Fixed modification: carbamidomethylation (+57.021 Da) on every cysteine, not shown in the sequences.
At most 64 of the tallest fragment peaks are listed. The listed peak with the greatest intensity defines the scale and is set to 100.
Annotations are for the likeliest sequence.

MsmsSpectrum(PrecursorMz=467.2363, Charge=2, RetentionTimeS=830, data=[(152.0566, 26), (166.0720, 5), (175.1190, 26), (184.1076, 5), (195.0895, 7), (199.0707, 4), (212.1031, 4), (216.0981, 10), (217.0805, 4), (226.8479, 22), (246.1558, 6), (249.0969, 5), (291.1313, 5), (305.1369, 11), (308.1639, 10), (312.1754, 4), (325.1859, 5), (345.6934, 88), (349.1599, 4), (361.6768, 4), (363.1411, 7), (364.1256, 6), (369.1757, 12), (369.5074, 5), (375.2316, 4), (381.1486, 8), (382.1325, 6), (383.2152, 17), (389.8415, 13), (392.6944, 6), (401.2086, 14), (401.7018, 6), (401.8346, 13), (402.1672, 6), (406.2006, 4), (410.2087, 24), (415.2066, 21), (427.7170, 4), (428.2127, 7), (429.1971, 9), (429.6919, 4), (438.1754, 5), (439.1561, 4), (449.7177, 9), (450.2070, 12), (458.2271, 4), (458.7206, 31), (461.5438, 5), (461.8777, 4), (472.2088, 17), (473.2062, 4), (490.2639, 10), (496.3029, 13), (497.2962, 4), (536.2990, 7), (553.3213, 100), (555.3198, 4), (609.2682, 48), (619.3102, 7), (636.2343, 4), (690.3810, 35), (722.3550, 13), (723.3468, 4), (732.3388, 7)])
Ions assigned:
y(1)+ +R: 175.12
y(2)+ +A: 246.16
y(3)+ +H: 383.22
y(4)+ +L: 496.30
y(5)+ +G: 553.32
y(6)+ +H: 690.38
y(6)++: 345.69
b(3)+ +NEH: 381.15
b(4)+ +G: 438.18
y(5)-NH3+: 536.30
y(7)-H2O++: 401.21
y(7)-NH3++: 401.70
b(3)-H2O+: 363.14
b(3)-NH3+: 364.13
a(2)+: 216.10
p-H2O++: 458.23
p-NH3++: 458.72
internal HG: 195.09
Best match: NEHGLHAR
Reliability: 90%
Alternative assignments: none found
PTMs: none; Formula: C38H60N16O12; Precursor mass error: +0.4 ppm; Bonds covered: 6 of 7; Residues whose order the peaks leave open: N1-E2

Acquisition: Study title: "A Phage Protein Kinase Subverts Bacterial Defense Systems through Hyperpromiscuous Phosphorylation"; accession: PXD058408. Organism(s): Escherichia coli. Digestion protease: trypsin. Spectra were acquired by HCD fragmentation.